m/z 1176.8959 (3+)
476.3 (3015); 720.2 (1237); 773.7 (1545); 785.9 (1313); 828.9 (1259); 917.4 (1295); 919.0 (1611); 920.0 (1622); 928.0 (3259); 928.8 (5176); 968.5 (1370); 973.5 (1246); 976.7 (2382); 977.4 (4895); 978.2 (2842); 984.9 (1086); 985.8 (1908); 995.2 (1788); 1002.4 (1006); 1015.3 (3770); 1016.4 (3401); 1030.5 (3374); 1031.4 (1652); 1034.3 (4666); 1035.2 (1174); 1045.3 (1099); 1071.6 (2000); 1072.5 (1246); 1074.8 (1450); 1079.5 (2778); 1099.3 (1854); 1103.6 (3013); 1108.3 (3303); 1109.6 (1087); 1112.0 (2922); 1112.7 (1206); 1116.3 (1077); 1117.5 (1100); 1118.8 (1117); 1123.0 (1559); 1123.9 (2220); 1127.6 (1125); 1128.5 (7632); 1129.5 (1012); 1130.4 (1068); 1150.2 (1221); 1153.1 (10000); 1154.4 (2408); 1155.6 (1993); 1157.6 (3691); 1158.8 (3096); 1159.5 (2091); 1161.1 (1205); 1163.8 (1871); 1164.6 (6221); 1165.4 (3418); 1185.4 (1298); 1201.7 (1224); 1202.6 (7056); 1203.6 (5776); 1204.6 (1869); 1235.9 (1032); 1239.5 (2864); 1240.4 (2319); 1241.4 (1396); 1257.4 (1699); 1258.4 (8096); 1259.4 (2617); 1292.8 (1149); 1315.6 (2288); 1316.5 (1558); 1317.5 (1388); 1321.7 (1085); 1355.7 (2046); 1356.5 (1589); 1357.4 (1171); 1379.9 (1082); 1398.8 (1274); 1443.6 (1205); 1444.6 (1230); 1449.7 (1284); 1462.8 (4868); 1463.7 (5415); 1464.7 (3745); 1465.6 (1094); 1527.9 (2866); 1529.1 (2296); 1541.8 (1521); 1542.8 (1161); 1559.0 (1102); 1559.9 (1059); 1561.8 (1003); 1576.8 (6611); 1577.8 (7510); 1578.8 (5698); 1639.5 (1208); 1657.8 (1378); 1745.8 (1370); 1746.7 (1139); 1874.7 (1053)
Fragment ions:
mz,ion
720.2,y4
1015.3,y6
1128.5,y7
1355.7,y9
1541.8,y11
928.8,y14++
977.4,y15++
1034.3,y16++
1321.7,y21++
476.3,b2
1202.6,b9
1462.8,b11
917.4,y6-H3PO4
1030.5,y7-H3PO4
1239.5,y8-NH3
1071.6,b8-H2O
928.0,b15-H2O++ or y15-H3PO4++
1443.6,y11-H3PO4 or y23++
1576.8,b12 or y26++
1031.4,y7-H3PO4 M+1
1129.5,y7 M+1
1203.6,b9 M+1
1240.4,y8-NH3 M+1
1463.7,b11 M+1
1542.8,y11 M+1
Likeliest peptide: [TMT6plex]-FVPAENDSILM[Oxidation]NPAQDGEVQLS[Phospho]QNDDK[TMT6plex]
ID confidence: secure, 99%
Calculated monoisotopic mass: 3527.6533 Da
Precursor error: +3.6 ppm
Share of listed intensity explained: 35%
Cleavages seen: 11 of 26
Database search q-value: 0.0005
Protein match: TP53-binding protein 1 (TP53BP1, Q12888)
Protein positions: 559-585
Organism: Homo sapiens
Measured neutral mass: 3527.666 Da

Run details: Sample origin: Homo sapiens. The study examines how short (3 h) amino acid withdrawal remodels the phosphoproteome of cytosolic and nuclear fractions of HEK293T cells. Fractionated samples from fed and starved cells were combined by TMT labelling, enriched for phosphopeptides and split into high-pH fractions. Experimental condition: strain: HEK293T; material: cells; extract: phosphopeptide enrichment (Fe-NTA); fraction: 5. Protease used: trypsin. Fragmentation: CID; instrument: Orbitrap Fusion Lumos. Expect fragment mass errors of up to 0.5 m/z.